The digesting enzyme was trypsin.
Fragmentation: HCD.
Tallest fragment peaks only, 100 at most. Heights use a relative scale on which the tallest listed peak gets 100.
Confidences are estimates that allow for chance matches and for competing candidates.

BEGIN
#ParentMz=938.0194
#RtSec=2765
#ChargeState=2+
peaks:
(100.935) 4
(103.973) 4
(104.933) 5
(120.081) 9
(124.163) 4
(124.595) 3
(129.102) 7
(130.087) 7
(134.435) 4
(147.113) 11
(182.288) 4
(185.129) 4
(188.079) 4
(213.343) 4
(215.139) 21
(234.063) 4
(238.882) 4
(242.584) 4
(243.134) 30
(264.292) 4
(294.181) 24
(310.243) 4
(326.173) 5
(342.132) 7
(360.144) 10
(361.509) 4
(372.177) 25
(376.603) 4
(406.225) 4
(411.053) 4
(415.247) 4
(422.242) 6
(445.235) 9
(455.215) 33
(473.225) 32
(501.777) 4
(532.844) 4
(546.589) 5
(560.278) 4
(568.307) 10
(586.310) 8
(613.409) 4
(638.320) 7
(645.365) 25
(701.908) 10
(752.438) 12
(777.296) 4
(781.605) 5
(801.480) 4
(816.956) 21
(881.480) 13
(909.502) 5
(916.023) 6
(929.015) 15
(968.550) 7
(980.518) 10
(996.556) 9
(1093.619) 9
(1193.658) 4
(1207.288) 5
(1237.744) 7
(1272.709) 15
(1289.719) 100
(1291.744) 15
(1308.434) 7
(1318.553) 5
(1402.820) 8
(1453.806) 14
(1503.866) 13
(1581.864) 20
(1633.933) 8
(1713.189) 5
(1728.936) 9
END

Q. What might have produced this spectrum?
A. LEETLPVIRSVSEQFK
Match probability: 0.99

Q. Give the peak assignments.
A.
120.081  imm(F)
129.102  y1-H2O
130.087  y1-NH3
147.113  y1
215.139  a2
243.134  b2
294.181  y2
342.132  int. EET-H2O
360.144  int. EET
372.177  b3
422.242  y3
455.215  b4-H2O
473.225  b4
568.307  b5-H2O
586.310  b5
638.320  y5
645.365  y11²⁺
701.908  y12²⁺
752.438  y13²⁺
816.956  y14²⁺
881.480  y15²⁺
929.015  precursor-H2O²⁺
980.518  y8
1093.619  y9
1272.709  y11-NH3
1289.719  y11
1402.820  y12
1453.806  b13
1503.866  y13
1581.864  b14
1728.936  b15

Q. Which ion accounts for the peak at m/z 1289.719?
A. The signal at m/z 1289.719 corresponds to y11, namely the last 11 residues (PVIRSVSEQFK), charge 1+.

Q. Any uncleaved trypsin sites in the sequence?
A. The chain stayed uncut after R9, which makes 1.

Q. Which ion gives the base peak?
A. The peak at m/z 1289.719 is the ion y11, which here means the last 11 residues (PVIRSVSEQFK), charge 1+.

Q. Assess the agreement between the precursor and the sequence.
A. The m/z calculates to 938.0147, so the error is +5.0 ppm.